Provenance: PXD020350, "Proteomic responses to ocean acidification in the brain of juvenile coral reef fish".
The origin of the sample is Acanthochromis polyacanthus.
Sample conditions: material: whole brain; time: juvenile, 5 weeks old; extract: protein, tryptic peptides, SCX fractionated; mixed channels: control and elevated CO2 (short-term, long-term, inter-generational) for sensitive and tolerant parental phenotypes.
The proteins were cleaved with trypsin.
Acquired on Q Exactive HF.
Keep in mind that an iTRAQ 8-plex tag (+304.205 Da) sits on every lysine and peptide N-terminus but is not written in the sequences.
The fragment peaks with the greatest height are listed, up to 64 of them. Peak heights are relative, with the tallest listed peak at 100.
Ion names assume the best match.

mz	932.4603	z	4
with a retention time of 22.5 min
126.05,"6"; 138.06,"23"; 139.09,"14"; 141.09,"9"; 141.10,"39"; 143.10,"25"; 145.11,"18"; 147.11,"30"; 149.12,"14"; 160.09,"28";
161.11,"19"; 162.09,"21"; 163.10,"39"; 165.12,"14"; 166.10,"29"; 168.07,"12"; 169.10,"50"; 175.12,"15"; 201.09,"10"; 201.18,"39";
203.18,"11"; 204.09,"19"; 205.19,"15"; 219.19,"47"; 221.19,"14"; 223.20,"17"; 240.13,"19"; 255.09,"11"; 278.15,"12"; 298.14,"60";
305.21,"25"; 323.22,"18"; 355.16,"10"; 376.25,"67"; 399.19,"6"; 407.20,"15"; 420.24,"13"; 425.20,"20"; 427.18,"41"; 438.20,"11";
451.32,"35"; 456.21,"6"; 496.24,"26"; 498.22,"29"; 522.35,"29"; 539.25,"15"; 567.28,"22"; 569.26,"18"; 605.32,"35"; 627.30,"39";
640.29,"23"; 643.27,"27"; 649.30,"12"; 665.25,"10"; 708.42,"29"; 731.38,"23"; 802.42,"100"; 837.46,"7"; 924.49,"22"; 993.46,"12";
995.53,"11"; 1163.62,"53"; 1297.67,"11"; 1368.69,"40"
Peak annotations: 451.32: y1 | 522.35: y2 | 708.42: y4 | 837.46: y5 | 924.49: y6 | 995.53: y7 | 1163.62: y9 | 376.25: b1 | 731.38: b4 | 802.42: b5 | 1297.67: b10 | 1368.69: b11 | 240.13: AAP internal | 298.14: EAP internal | 355.16: PAEG internal | 399.19: PTEA internal | 425.20: PPTE internal | 427.18: PEEA internal | 496.24: PPTEA internal | 498.22: PAEEA internal | 567.28: PPTEAA internal | 569.26: PAEEAA internal | 305.21: whole tag
Candidate: APEEAPPTEAAPAEEAAAPAEGTTPAASEGEAK, 0.90
Modified residues: only the fixed ones | Molecular formula: C145[13C]14H252N40[15N]2O60 | Protein: MARCKS-like 1a (A0A3Q1HLK1) | Position in protein: 171-203 | Residues the ladder does not order: P2-E4, P6-A10, P12-T24, P25-A26, G30-E31